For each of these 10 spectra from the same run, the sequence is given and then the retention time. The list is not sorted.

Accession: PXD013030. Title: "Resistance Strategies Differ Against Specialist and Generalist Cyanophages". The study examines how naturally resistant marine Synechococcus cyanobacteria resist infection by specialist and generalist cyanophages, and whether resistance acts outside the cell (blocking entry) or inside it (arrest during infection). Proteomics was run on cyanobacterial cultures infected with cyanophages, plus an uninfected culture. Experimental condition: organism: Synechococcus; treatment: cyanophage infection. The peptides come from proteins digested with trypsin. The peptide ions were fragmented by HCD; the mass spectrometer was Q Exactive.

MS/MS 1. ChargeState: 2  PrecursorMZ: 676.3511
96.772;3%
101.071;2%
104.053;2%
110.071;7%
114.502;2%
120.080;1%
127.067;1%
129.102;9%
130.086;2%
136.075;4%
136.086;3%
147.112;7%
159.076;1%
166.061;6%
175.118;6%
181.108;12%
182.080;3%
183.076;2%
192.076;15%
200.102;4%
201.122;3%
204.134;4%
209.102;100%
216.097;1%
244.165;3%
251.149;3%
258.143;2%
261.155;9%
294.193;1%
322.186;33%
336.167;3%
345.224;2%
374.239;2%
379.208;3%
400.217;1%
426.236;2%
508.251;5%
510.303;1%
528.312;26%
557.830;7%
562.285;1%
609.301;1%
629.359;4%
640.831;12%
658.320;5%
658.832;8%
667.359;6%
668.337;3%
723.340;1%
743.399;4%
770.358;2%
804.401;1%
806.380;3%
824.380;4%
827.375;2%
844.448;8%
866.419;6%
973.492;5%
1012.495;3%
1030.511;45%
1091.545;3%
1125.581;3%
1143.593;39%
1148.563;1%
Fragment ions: {"y1": 147.11, "y2": 204.13, "y3": 261.16, "y4": 374.24, "y6": 528.31, "y7": 629.36, "y8": 743.40, "y9": 844.45, "y10": 973.49, "y11": 1030.51, "y12": 1143.59, "y13(2+)": 640.83, "b2": 209.10, "b3": 322.19, "b4": 379.21, "b5": 508.25, "b6": 609.30, "b7": 723.34, "b8": 824.38, "b11": 1091.55, "b12": 1148.56, "y1-H2O": 129.10, "y1-NH3": 130.09, "y11-H2O": 1012.50, "y12-H2O": 1125.58, "b8-H2O": 806.38, "a2": 181.11, "a3": 294.19, "int(TN)": 216.10, "int(HI)": 251.15, "immonium H": 110.07}
Top candidate: AHIGETNTPGLGGK
How sure: very high
Runners-up: none
RT: 80.4 min

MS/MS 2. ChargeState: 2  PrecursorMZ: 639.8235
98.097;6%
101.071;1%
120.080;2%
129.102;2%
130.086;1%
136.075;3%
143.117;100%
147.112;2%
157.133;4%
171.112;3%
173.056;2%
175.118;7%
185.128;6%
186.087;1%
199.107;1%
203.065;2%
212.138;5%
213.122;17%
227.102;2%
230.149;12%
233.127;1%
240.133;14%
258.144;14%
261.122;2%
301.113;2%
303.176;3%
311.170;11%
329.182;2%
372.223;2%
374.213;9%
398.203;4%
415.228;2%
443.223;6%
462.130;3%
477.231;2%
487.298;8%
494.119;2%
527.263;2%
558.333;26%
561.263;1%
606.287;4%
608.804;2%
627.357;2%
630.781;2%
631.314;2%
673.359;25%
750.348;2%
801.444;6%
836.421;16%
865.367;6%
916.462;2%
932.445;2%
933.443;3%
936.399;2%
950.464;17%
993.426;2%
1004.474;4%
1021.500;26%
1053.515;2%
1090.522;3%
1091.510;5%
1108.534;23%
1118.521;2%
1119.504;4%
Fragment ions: {"y1": 175.12, "y2": 303.18, "y3": 374.21, "y4": 487.30, "y5": 558.33, "y6": 673.36, "y7": 836.42, "y8": 950.46, "y9": 1021.50, "y10": 1108.53, "b1": 171.11, "b2": 258.14, "b3": 329.18, "b4": 443.22, "b5": 606.29, "y8-NH3": 933.44, "y9-NH3": 1004.47, "y10-H2O": 1090.52, "y10-NH3": 1091.51, "b2-H2O": 240.13, "b3-H2O": 311.17, "a1": 143.12, "a2": 230.15, "a4": 415.23, "precursor-NH3(2+)": 631.31, "int(AI-CO)": 157.13, "int(AI)": 185.13, "int(AN)": 186.09, "immonium Q": 101.07, "immonium Y": 136.08}
Top candidate: [+57.0215]-LSANYDAIAQR
How sure: high
Runners-up: none
RT: 98.7 min

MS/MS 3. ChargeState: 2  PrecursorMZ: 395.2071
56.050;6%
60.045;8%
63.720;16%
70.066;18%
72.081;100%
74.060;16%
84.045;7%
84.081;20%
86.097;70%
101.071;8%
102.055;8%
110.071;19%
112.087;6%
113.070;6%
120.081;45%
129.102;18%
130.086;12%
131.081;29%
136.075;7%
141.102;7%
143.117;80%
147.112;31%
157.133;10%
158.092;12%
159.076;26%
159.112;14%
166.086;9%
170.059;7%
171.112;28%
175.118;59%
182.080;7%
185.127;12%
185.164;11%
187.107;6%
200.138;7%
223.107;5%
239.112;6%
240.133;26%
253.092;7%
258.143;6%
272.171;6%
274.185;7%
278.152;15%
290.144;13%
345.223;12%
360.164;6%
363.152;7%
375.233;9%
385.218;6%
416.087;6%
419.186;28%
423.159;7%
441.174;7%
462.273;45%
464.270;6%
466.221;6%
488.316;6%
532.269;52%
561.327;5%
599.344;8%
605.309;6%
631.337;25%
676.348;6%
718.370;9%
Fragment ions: {"y1": 175.12, "y2": 290.14, "y3": 419.19, "y4": 532.27, "y5": 631.34, "y6": 718.37, "b2": 159.08, "b3": 258.14, "y1-NH3": 158.09, "b3-H2O": 240.13, "a2": 131.08, "int(SV-CO)": 159.11, "int(SV)": 187.11, "immonium S": 60.05, "immonium V": 72.08, "immonium E-H2O": 84.05, "immonium L/I": 86.10, "immonium E": 102.06, "immonium R-NH3": 112.09}
Top candidate: ASVLEDR
How sure: very high
Runners-up: none
RT: 69.2 min

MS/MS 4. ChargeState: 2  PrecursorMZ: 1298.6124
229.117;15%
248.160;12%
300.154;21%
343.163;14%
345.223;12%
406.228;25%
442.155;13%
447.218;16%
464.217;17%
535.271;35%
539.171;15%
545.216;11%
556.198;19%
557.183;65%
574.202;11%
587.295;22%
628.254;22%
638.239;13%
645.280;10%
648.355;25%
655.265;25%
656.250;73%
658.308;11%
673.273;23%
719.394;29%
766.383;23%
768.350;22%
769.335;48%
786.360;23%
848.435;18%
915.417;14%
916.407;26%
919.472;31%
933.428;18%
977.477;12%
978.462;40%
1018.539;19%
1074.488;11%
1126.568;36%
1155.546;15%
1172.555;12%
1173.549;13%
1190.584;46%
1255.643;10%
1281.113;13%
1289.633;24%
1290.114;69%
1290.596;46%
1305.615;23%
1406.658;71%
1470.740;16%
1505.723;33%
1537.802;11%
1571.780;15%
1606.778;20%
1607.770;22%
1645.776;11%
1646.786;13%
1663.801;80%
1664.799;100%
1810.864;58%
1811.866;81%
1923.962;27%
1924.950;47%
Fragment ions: {"y2": 248.16, "y4": 406.23, "y5": 535.27, "y6": 648.36, "y7": 719.39, "y8": 848.44, "y9": 919.47, "y10": 1018.54, "y13": 1305.62, "y15": 1505.72, "y16": 1606.78, "y17": 1663.80, "y18": 1810.86, "y19": 1923.96, "y23(2+)": 1155.55, "b7": 673.27, "b8": 786.36, "b9": 933.43, "y17-H2O": 1645.78, "y17-NH3": 1646.79, "b5-NH3": 442.16, "b6-H2O": 556.20, "b6-NH3": 557.18, "b7-H2O": 655.27, "b7-NH3": 656.25, "b8-H2O": 768.35, "b8-NH3": 769.34, "b9-H2O": 915.42, "b9-NH3": 916.41, "b12-H2O": 1172.56, "b12-NH3": 1173.55, "a7": 645.28, "int(VAE)": 300.15, "y16 M+1": 1607.77, "y17 M+1": 1664.80, "y18 M+1": 1811.87, "y19 M+1": 1924.95}
Top candidate: QTGGDDVLFGTVTN[+0.9840]GDVAEAIESATK
How sure: very high
Runners-up: none
RT: 229.1 min

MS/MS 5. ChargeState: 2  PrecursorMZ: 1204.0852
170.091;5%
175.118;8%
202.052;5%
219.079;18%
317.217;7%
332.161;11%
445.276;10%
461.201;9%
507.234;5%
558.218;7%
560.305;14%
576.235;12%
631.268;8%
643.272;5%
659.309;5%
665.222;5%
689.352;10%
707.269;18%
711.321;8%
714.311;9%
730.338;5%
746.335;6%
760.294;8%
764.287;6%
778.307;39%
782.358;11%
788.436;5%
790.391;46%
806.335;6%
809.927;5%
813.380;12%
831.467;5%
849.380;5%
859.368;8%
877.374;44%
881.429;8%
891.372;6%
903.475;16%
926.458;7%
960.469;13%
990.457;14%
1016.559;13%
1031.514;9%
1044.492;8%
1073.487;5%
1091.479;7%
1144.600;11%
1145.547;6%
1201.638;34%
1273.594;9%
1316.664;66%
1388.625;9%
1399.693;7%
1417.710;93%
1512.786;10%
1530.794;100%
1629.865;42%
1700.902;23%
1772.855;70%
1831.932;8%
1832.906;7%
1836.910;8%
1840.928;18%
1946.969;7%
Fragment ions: {"y3": 317.22, "y4": 445.28, "y5": 560.31, "y7": 790.39, "y8": 903.48, "y9": 1016.56, "y11": 1201.64, "y12": 1316.66, "y13": 1417.71, "y14": 1530.79, "y15": 1629.87, "y16": 1700.90, "y17": 1831.93, "y18": 1946.97, "b2": 219.08, "b3": 332.16, "b4": 461.20, "b5": 576.24, "b6": 707.27, "b7": 778.31, "b8": 877.37, "b9": 990.46, "y13-H2O": 1399.69, "y14-H2O": 1512.79, "b5-H2O": 558.22, "b6-CH4SO": 643.27, "b7-CH4SO": 714.31, "b7-H2O": 760.29, "b8-CH4SO": 813.38, "b8-H2O": 859.37, "b9-CH4SO": 926.46, "b10-H2O": 1073.49, "a8": 849.38}
Top candidate: AM[+15.9949]IEDMAVLTN[+0.9840]GQLITEDQGLK
How sure: very high
Runners-up: none
RT: 197.5 min

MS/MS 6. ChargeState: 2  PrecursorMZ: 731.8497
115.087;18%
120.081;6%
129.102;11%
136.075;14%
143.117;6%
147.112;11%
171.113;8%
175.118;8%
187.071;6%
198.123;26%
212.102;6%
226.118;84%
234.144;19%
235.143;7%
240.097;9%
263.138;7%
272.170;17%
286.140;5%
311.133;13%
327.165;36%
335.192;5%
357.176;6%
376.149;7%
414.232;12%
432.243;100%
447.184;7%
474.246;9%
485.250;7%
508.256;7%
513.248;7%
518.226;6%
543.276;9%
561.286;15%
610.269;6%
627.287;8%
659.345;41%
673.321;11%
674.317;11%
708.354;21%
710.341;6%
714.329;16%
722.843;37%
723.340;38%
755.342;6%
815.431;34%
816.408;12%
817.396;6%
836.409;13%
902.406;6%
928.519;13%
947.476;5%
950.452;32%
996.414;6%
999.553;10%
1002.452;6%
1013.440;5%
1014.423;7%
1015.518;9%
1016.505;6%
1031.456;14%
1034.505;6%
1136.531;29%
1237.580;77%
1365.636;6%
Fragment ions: {"y1": 147.11, "y2": 234.14, "y3": 335.19, "y4": 432.24, "y5": 561.29, "y6": 708.35, "y7": 836.41, "y8": 950.45, "y9": 1136.53, "y10": 1237.58, "y11": 1365.64, "b2": 226.12, "b3": 327.17, "b4": 513.25, "b5": 627.29, "b6": 755.34, "b7": 902.41, "b8": 1031.46, "y1-H2O": 129.10, "y4-H2O": 414.23, "y5-H2O": 543.28, "y11-H2O(2+)": 674.32, "b8-H2O": 1013.44, "b8-NH3": 1014.42, "a2": 198.12, "a4": 485.25, "precursor-H2O(2+)": 722.84, "precursor-NH3(2+)": 723.34, "int(PTS)": 286.14, "immonium F": 120.08}
Top candidate: PQTWNQFEPTSK
How sure: very high
Runners-up: none
RT: 136.3 min

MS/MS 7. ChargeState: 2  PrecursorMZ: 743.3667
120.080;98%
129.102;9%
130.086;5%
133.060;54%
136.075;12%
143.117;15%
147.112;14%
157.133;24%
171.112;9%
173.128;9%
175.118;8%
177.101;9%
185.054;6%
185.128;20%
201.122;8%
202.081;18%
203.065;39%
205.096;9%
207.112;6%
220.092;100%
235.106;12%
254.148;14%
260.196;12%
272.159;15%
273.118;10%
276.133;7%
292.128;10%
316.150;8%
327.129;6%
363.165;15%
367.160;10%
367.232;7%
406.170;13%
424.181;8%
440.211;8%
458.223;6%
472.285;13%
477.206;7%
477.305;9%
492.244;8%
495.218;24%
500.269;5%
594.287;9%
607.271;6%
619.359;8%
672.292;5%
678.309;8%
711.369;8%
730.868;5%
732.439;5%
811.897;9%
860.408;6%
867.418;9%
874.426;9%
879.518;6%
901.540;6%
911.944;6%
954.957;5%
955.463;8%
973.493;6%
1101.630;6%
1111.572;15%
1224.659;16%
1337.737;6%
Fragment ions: {"y1": 133.06, "y2": 220.09, "y3": 367.16, "y4": 424.18, "y5": 495.22, "y6": 594.29, "b2": 185.13, "b3": 272.16, "b5": 500.27, "y2-H2O": 202.08, "y2-NH3": 203.07, "y4-H2O": 406.17, "y5-H2O": 477.21, "b3-H2O": 254.15, "b4-H2O": 367.23, "b8-H2O": 711.37, "b9-H2O": 874.43, "b10-H2O": 973.49, "a2": 157.13, "int(VA-CO)": 143.12, "int(VA)": 171.11, "int(LS-CO)": 173.13, "int(GF-CO)": 177.10, "int(LS)": 201.12, "int(GF)": 205.10, "int(FS-CO)": 207.11, "int(FS)": 235.11, "int(AGF)": 276.13, "int(GFS)": 292.13, "int(SID)": 316.15, "int(AGFS)": 363.17, "immonium F": 120.08, "immonium Y": 136.08}
Top candidate: ALSIDAGTYVAGFSN
How sure: very high
Runners-up: none
RT: 217.2 min

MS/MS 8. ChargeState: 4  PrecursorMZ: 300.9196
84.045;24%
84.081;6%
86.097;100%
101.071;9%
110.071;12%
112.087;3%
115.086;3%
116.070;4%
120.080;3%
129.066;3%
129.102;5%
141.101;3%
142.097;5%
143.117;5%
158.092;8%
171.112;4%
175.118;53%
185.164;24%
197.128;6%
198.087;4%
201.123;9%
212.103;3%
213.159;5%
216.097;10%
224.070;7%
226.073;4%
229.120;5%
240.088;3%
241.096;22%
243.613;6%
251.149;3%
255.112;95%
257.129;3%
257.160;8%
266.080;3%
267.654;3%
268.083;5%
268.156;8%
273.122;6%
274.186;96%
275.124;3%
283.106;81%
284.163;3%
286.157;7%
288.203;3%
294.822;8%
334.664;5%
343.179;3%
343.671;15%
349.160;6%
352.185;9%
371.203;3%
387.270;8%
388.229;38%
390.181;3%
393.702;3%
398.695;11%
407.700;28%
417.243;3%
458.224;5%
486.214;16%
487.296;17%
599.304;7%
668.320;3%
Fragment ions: {"y1": 175.12, "y2": 274.19, "y3": 387.27, "b2": 212.10, "b3": 349.16, "b4": 486.21, "b4(2+)": 243.61, "b5": 599.30, "b6(2+)": 343.67, "b7(2+)": 407.70, "y1-NH3": 158.09, "y2-NH3": 257.16, "b6-H2O": 668.32, "b6-H2O(2+)": 334.66, "b7-H2O(2+)": 398.70, "a4": 458.22, "int(IV-CO)": 185.16, "int(SQ-H2O)": 198.09, "int(IS)": 201.12, "int(IV)": 213.16, "int(SQ)": 216.10, "int(HI)": 251.15, "int(HH)": 275.12, "immonium Q-NH3": 84.05, "immonium L/I": 86.10, "immonium Q": 101.07, "immonium H": 110.07, "immonium R-NH3": 112.09}
Top candidate: PNHHISQIVR
How sure: very high
Runners-up: none
RT: 59.5 min

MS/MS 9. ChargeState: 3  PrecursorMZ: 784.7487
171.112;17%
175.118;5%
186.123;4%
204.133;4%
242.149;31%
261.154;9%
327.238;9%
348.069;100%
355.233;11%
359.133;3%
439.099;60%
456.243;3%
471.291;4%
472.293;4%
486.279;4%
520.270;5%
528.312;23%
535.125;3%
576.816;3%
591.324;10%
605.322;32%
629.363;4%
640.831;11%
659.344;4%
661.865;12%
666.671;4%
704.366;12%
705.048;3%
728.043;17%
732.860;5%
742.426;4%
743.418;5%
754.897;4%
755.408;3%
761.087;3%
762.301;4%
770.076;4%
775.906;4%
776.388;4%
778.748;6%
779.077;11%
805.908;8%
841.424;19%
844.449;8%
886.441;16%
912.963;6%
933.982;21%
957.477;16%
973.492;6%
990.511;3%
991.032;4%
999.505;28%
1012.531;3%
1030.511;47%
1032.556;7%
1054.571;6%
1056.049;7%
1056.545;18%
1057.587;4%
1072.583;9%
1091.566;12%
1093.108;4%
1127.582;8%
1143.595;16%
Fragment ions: {"y2": 204.13, "y3": 261.15, "y6": 528.31, "y7": 629.36, "y9": 844.45, "y10": 973.49, "y11": 1030.51, "y12": 1143.60, "y13(2+)": 640.83, "y17(2+)": 805.91, "y18(2+)": 841.42, "y19(2+)": 933.98, "y20(2+)": 999.51, "y21(2+)": 1056.05, "y21(3+)": 704.37, "y22(2+)": 1091.57, "y22(3+)": 728.04, "b2": 171.11, "b3": 242.15, "b4": 355.23, "b5": 486.28, "b7": 742.43, "b11": 1072.58, "b12(2+)": 605.32, "b13(2+)": 661.87, "b15(2+)": 754.90, "b18(2+)": 912.96, "y2-H2O": 186.12, "b11-H2O": 1054.57, "a4": 327.24, "precursor-H2O(3+)": 778.75, "precursor-NH3(3+)": 779.08}
Top candidate: AVAIMK[+57.0215]ASATAHIGETNTPGLGGK
How sure: high
Runners-up: none
RT: 127.7 min

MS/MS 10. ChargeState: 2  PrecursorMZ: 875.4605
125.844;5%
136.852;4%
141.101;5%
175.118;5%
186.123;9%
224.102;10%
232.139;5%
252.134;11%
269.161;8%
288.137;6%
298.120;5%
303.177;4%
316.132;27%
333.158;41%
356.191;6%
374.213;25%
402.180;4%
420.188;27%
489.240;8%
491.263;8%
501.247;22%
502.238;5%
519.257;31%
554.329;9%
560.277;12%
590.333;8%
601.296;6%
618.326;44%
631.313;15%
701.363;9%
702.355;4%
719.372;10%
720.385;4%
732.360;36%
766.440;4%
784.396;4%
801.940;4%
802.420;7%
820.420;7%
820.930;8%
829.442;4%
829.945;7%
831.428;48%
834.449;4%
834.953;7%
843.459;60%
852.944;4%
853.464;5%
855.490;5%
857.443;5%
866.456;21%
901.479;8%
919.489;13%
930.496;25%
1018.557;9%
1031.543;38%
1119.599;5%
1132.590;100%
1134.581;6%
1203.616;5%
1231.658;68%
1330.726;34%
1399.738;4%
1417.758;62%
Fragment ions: {"y1": 175.12, "y2": 232.14, "y3": 303.18, "y4": 374.21, "y5": 489.24, "y6": 560.28, "y7": 631.31, "y8": 732.36, "y9": 831.43, "y10": 930.50, "y11": 1031.54, "y12": 1132.59, "y13": 1231.66, "y14": 1330.73, "y15": 1417.76, "y16(2+)": 801.94, "b2": 333.16, "b3": 420.19, "b4": 519.26, "b5": 618.33, "b6": 719.37, "b7": 820.42, "b8": 919.49, "b9": 1018.56, "b10": 1119.60, "y15-H2O": 1399.74, "b2-CH4SO": 269.16, "b2-NH3": 316.13, "b3-CH4SO": 356.19, "b3-H2O": 402.18, "b4-H2O": 501.25, "b5-CH4SO": 554.33, "b5-NH3": 601.30, "b6-H2O": 701.36, "b8-CH4SO": 855.49, "b8-H2O": 901.48, "a4": 491.26, "a5": 590.33, "precursor-CH4SO(2+)": 843.46, "precursor-H2O(2+)": 866.46}
Top candidate: M[+15.9949]K[+57.0215]SVVTTVVTAADAAGR
How sure: high
Runners-up: none
RT: 145.9 min